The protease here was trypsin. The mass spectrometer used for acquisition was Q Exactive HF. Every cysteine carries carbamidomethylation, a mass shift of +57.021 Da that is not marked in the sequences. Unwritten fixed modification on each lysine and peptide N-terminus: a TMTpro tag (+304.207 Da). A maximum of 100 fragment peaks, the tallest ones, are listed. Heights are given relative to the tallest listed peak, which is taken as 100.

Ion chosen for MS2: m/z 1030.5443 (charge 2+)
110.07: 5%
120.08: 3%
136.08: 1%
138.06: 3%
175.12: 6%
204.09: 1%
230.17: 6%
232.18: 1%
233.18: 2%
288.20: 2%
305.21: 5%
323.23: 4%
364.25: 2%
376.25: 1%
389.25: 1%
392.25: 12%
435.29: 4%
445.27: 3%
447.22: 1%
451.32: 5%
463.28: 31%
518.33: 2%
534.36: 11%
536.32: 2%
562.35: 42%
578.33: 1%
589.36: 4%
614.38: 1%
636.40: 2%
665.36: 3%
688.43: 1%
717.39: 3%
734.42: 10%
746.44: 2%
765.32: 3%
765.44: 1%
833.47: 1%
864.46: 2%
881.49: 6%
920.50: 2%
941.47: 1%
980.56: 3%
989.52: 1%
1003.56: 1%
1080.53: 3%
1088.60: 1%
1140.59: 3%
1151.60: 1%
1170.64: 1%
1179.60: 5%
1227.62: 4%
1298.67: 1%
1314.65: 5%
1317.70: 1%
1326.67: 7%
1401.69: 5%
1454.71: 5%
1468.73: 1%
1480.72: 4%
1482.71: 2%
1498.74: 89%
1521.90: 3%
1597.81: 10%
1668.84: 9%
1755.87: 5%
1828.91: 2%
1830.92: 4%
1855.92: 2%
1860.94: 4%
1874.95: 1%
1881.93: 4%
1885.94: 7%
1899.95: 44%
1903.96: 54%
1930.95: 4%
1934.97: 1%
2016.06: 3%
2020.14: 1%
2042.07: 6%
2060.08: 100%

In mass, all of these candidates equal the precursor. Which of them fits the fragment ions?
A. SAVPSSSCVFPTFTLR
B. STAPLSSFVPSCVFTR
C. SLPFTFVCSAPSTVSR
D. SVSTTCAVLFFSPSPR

A
The matched b and y ions number 23 for A, 4 for B, 5 for C and 5 for D.

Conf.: 0.99
Peak annotations: 120.08 [imm. F], 175.12 [y1], 288.20 [y2], 305.21 [whole tag], 364.25 [a1], 389.25 [y3], 392.25 [b1], 435.29 [a2], 445.27 [b2-H2O], 447.22 [internal PTFT], 463.28 [b2], 534.36 [a3], 536.32 [y4], 562.35 [b3], 717.39 [y6-NH3], 734.42 [y6], 746.44 [b5], 833.47 [b6], 864.46 [y7-NH3], 881.49 [y7], 920.50 [b7], 980.56 [y8], 1080.53 [b8], 1140.59 [y9], 1151.60 [a9], 1179.60 [b9], 1227.62 [y10], 1298.67 [a10], 1314.65 [y11], 1326.67 [b10], 1401.69 [y12], 1480.72 [y13-H2O], 1498.74 [y13], 1597.81 [y14], 1668.84 [y15], 2060.08 [parent]